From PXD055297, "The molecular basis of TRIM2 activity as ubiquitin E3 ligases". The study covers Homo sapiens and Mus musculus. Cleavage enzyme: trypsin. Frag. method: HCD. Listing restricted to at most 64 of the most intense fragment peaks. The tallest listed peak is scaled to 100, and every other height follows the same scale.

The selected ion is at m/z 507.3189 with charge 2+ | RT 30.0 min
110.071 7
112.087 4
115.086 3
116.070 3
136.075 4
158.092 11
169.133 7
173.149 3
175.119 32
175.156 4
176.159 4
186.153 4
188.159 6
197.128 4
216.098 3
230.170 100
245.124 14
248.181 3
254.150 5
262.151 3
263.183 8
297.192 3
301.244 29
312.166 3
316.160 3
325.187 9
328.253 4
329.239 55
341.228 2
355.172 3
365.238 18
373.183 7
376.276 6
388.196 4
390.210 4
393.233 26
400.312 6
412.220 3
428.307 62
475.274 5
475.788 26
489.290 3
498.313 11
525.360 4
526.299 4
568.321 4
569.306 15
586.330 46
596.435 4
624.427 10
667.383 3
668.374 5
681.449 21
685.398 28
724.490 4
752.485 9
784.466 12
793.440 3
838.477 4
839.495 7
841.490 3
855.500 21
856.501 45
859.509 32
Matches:
1. (tmt)-VVPVGASR [0.99]
Share of listed intensity explained: 65%
Backbone bonds with an ion: 7 of 7
Neutral mass: 1012.623 Da
Order not fixed by the main ion series: none
Fragment assignments: 175.12 = y1; 262.15 = y2; 390.21 = y4; 586.33 = y6; 685.40 = y7; 329.24 = b1; 428.31 = b2; 525.36 = b3; 624.43 = b4; 681.45 = b5; 752.49 = b6; 158.09 = y1-NH3; 245.12 = y2-NH3; 316.16 = y3-NH3; 373.18 = y4-NH3; 568.32 = y6-H2O; 569.31 = y6-NH3; 667.38 = y7-H2O; 668.37 = y7-NH3; 301.24 = a1; 400.31 = a2; 596.44 = a4; 724.49 = a6; 498.31 = precursor-H2O++; 169.13 = int(VP-CO); 197.13 = int(VP); 216.10 = int(GAS); 254.15 = int(PVG); 325.19 = int(PVGA); 412.22 = int(PVGAS); 112.09 = immonium R-NH3; 230.17 = tag ion